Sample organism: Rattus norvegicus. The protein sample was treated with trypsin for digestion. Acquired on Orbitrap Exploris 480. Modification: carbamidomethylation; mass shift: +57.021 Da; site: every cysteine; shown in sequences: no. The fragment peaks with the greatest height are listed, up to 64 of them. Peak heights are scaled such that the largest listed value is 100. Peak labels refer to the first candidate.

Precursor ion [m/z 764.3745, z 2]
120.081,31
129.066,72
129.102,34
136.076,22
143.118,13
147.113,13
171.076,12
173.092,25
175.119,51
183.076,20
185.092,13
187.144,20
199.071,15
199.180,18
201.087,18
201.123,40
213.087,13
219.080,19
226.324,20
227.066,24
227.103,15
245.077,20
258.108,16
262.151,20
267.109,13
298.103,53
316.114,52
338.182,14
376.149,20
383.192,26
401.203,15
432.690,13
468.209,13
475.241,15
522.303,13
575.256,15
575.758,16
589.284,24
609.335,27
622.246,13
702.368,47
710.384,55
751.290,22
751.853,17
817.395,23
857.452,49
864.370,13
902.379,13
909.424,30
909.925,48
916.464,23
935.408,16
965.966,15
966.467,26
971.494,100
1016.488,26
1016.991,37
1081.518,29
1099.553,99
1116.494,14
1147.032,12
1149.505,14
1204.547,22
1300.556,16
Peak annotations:
175.119	y1 +R
262.151	y2 +S
522.303	y4 +FI
609.335	y5 +S
710.384	y6 +T
857.452	y7 +F
971.494	y8 +N
1099.553	y9 +Q
201.087	b2 +EA
316.114	b3 +D
183.076	b2-H2O
298.103	b3-H2O
173.092	a2
120.081	imm F
Ranked matches:
1. EADIQNFTSFISR [0.99]
Chemical formula: C67H102N18O23; Error: -1.4 ppm; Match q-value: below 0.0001; Source protein: Enoyl-CoA delta isomerase 1, mitochondrial (Eci1, P23965); Species: Rattus norvegicus; Neutral mass: 1526.734 Da; Order taken from the database: E1-A2, F10-I11